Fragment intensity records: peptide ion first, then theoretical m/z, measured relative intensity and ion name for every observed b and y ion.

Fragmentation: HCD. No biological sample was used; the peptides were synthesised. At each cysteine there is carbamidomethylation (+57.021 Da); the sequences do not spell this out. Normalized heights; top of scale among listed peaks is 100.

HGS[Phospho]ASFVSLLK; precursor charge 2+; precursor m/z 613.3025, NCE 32
147.11, 94 (y1); 195.09, 100 (b2);
260.20, 80 (y2); 362.09, 10 (b3);
373.28, 20 (y3); 383.65, 11 (b7^2);
427.17, 21 (b8^2); 433.12, 5 (b4);
460.31, 54 (y4); 520.16, 12 (b5);
559.38, 14 (y5); 667.22, 32 (b6);
706.45, 11 (y6); 766.29, 47 (b7);
793.48, 15 (y7); 853.32, 35 (b8);
864.52, 31 (y8); 966.41, 28 (b9);
1031.52, 14 (y9); 1079.49, 19 (b10);
1088.54, 11 (y10)

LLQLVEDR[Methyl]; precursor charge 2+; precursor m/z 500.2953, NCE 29
189.13, 21 (y1); 227.18, 30 (b2);
266.64, 11 (y4^2); 304.16, 19 (y2);
355.23, 29 (b3); 387.21, 4 (y6^2);
433.20, 39 (y3); 443.75, 3 (y7^2);
468.32, 3 (b4); 532.27, 60 (y4);
645.36, 85 (y5); 773.42, 100 (y6);
886.50, 17 (y7)

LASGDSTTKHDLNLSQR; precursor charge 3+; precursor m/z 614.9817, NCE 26
175.12, 1 (y1); 185.13, 20 (b2);
272.16, 3 (b3); 390.21, 2 (y3);
444.21, 1 (b5); 491.76, 4 (y8^2);
503.29, 2 (y4); 555.80, 1 (y9^2);
557.26, 4 (b11^2); 606.33, 2 (y10^2);
613.80, 2 (b12^2); 617.34, 4 (y5);
656.85, 3 (y11^2); 700.37, 12 (y12^2);
730.42, 4 (y6); 757.88, 6 (y13^2);
786.39, 16 (y14^2); 829.91, 100 (y15^2);
845.45, 4 (y7); 865.43, 32 (y16^2);
982.51, 5 (y8)

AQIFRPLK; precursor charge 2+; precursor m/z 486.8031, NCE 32
147.11, 10 (y1); 200.10, 56 (b2);
313.19, 4 (b3); 357.25, 9 (y3);
387.26, 9 (y6^2); 451.28, 3 (y7^2);
513.35, 9 (y4); 616.36, 5 (b5);
660.42, 66 (y5); 773.50, 100 (y6);
826.49, 5 (b7)

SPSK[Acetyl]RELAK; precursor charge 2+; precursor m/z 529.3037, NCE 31
147.11, 74 (y1); 185.09, 21 (b2);
218.15, 44 (y2); 331.23, 11 (y3);
364.19, 10 (b6^2); 420.73, 18 (b7^2);
437.26, 42 (y7^2); 456.25, 30 (b8^2);
460.28, 3 (y4); 485.79, 100 (y8^2);
598.33, 8 (b5); 616.38, 12 (y5);
727.37, 29 (b6); 786.48, 11 (y6);
840.46, 38 (b7); 873.52, 59 (y7);
911.49, 83 (b8)

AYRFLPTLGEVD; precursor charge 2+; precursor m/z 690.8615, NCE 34
134.04, 8 (y1); 233.11, 46 (y2);
235.11, 2 (b2); 374.71, 4 (b6^2);
391.21, 13 (b3); 425.23, 8 (b7^2);
481.78, 3 (b8^2); 510.29, 20 (b9^2);
538.28, 13 (b4); 651.36, 56 (b5);
730.36, 9 (y7); 748.41, 3 (b6);
849.46, 36 (b7); 962.55, 22 (b8);
1019.57, 43 (b9); 1148.61, 100 (b10)